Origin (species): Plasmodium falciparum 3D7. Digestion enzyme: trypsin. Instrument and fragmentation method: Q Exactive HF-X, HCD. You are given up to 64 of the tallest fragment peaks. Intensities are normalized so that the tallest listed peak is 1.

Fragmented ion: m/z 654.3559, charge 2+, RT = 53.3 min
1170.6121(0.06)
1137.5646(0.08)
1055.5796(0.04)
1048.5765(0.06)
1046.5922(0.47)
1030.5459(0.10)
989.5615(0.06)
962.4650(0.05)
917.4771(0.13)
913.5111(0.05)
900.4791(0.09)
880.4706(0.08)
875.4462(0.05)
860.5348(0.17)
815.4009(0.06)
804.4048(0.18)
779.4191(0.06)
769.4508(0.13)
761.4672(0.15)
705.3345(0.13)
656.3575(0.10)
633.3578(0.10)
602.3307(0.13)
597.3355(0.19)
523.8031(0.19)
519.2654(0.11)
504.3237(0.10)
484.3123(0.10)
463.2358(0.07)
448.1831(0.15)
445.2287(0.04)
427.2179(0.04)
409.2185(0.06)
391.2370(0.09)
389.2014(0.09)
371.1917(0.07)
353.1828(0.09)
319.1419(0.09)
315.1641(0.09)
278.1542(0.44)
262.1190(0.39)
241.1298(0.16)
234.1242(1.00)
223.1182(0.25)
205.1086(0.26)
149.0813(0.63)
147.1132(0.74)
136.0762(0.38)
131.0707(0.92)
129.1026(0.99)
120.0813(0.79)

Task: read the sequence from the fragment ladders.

Taking the precursor at m/z 654.3559 with its charge of 2+, we get a neutral mass of 1306.697 Da.

From the C-terminus, the y series, with water plus one proton (19.018) as its origin:
y1 147.1132: +128.0954 = K
y2 278.1542: +131.0410 = M
y3 391.2370: +113.0828 = L/I
y4 504.3237: +113.0867 = L/I
y5 633.3578: +129.0341 = E
y6 761.4672: +128.1094 = K
y7 860.5348: +99.0676 = V
y8 989.5615: +129.0267 = E
y9 1046.5922: +57.0307 = G
From the last y ion to the intact peptide (MH+): 261.11 = perhaps F + N (order unknown)

b series, N-terminal end first, starting from the mass of a proton (1.007):
b2 262.1190: +261.1117 = perhaps F + N (order unknown)
b3 319.1419: +57.0229 = G
b4 448.1831: +129.0412 = E
b? 917.4771: +469.2940 = an unread stretch
b? 1030.5459: +113.0688 = L/I
Between the last b ion and the whole peptide (MH+ - H2O): 259.15 = perhaps K + M (order unknown)

From these steps alone: [261.1117 Da]GEVKELLMK. Any L could be I.

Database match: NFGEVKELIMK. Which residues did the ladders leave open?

261.1117 Da is NF, whose residues add up to 261.111.
Peptide mass: 1306.696 Da (calculated).

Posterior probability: 99%
Matched peaks: 120.0813 [F immonium], 129.1026 [y1-H2O], 147.1132 [y1], 234.1242 [a2], 262.1190 [b2], 278.1542 [y2], 319.1419 [b3], 391.2370 [y3], 448.1831 [b4], 484.3123 [internal-KELI], 504.3237 [y4], 523.8031 [y9^2], 597.3355 [y10^2], 633.3578 [y5], 761.4672 [y6], 860.5348 [y7], 917.4771 [b8], 989.5615 [y8], 1030.5459 [b9], 1046.5922 [y9]